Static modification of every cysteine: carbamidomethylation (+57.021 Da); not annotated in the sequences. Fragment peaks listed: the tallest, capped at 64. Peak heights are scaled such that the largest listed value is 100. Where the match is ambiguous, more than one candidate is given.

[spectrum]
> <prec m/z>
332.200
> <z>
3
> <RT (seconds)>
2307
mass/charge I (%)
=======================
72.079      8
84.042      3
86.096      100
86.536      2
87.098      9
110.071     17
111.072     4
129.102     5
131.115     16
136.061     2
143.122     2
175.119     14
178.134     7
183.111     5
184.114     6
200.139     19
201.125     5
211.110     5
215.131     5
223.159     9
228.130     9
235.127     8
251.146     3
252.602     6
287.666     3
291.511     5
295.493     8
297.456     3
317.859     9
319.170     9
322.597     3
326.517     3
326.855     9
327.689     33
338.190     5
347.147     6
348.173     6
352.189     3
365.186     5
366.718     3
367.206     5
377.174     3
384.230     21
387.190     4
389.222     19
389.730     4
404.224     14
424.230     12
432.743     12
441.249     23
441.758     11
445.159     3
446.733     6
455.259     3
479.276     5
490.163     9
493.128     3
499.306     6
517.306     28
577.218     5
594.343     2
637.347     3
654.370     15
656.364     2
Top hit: LNLHLTQR [confident, 99%]
Modifications: none; Molecular formula: C43H75N15O12; Calculated mass: 993.5720 Da; Intensity explained: 58%; Bond coverage: 6 of 7; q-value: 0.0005; Taxon: Haloferax mediterranei; Neutral mass: 993.578 Da
Peak identities: 175.12 [y1 +R], 404.22 [y3 +TQ], 517.31 [y4 +L], 654.37 [y5 +H], 327.69 [y5++], 384.23 [y6++ +L], 441.25 [y7++ +N], 228.13 [b2 +LN], 499.31 [y4-H2O], 637.35 [y5-NH3], 319.17 [y5-NH3++], 432.74 [y7-NH3++], 211.11 [b2-NH3], 287.67 [b5-NH3++], 338.19 [b6-NH3++], 200.14 [a2], 326.52 [p-NH3+++], 86.10 [imm(L/I)], 110.07 [imm(H)], 87.10 [imm(L/I) isotope]

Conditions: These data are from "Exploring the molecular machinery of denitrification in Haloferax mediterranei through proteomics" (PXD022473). The analysed material came from Haloferax mediterranei ATCC 33500. Recorded for this sample: strain: R-4 (ATCC 33500); material: membrane fraction (detergent micelles); genotype: wild type; treatment: anaerobic with 50 mM nitrate (denitrifying); time: 6 days anaerobic incubation; medium: 20% salt water with 0.5% yeast extract; extract: Triton X-100 solubilised membrane proteins; method: reversed-phase peptide LC, positive ESI QTOF, Auto MS/MS. The enzyme used for digestion was trypsin. Fragmentation by CID.